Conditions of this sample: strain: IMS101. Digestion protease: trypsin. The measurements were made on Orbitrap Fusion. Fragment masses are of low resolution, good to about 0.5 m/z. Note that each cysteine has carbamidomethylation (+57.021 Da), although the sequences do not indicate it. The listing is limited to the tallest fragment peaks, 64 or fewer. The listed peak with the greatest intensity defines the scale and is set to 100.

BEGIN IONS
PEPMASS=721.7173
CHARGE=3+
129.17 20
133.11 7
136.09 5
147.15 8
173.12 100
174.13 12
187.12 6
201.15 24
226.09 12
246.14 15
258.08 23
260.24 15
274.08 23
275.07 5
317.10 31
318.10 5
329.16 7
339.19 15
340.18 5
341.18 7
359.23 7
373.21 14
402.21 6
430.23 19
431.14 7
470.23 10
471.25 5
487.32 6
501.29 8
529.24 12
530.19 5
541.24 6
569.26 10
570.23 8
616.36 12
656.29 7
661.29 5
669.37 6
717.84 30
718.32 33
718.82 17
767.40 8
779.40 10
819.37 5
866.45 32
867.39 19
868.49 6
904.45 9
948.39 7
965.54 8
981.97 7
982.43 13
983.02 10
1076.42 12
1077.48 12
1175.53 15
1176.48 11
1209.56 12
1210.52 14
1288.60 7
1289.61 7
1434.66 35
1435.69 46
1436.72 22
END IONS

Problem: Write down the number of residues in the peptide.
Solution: 19 residues long.

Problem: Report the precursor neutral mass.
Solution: In daltons, 2162.130, from (m/z − 1.00728) × 3.

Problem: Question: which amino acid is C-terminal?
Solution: Lysine, K.

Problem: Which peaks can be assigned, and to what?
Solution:
  129.17 y1-H2O
  136.09 imm. Y
  147.15 y1
  173.12 a2
  201.15 b2
  258.08 b3
  260.24 y2
  329.16 a4
  339.19 b4-H2O
  341.18 y3-H2O
  359.23 y3
  470.23 y4-NH3
  487.32 y4
  616.36 y5
  669.37 y11^2
  718.32 y12^2
  767.40 y13^2
  779.40 y6
  866.45 y7
  867.39 y7 13C
  904.45 y15^2
  965.54 y8
  982.43 y17^2
  1209.56 y10
  1434.66 y12

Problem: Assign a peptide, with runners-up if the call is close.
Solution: SIGVCLVPKDEVSYEQVLK - 99%

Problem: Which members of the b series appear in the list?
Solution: b2 and b3.

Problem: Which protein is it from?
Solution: DUF1868 domain-containing protein (Tery_0211, Q119X4), residues 140 to 158.

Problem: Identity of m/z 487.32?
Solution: For m/z 487.32, the assignment is y4: the last 4 residues (QVLK), charge 1+.